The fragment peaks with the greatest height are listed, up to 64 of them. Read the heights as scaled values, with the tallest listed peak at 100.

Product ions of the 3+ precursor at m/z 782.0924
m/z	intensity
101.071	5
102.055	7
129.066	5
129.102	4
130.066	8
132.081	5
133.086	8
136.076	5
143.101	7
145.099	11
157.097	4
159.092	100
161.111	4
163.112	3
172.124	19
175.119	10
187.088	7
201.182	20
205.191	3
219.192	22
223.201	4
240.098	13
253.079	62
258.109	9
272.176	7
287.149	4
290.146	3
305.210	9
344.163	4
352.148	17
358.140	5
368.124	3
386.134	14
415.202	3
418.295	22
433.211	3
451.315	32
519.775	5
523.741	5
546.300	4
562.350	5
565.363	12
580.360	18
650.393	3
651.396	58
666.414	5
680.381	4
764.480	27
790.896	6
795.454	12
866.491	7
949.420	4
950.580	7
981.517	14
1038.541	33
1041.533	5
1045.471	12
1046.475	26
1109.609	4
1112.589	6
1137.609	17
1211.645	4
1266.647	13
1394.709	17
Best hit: [iTRAQ8plex]-LFTEADGVEQWIAEK[iTRAQ8plex] 99%
Modified residues: an iTRAQ 8-plex tag on the N-terminus and an iTRAQ 8-plex tag on K15
Molecular formula: C93[13C]14H166N24[15N]2O32
Mass error: -0.8 ppm
Bond coverage: 14 of 14
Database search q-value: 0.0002
Protein: Spectrin beta chain (C7M84_024728, A0A423U089)
Location: 849-863
Organism: Penaeus vannamei
Measured neutral mass: 2343.255 Da
Fragment matches: Imm-Q at 101.071; Imm-E at 102.055; int. GV-CO at 129.102; int. GV at 157.097; Imm-W at 159.092; int. EQ-H2O at 240.098; int. EQ at 258.109; cleaved tag at 305.210; b1 at 418.295; y1 at 451.315; y2-H2O at 562.350; b2 at 565.363; y2 at 580.360; y3 at 651.396; b3 at 666.414; y4 at 764.480; b4 at 795.454; b5 at 866.491; b6 at 981.517; b7 at 1038.541; a8 at 1109.609; b8 at 1137.609; b9 at 1266.647; b10 at 1394.709

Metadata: The sample derives from Penaeus vannamei. Conditions of this sample: material: hepatopancreas; treatment: white spot syndrome virus infection; time: 12 h post infection. For digestion, trypsin was used. Data were collected on Q Exactive HF.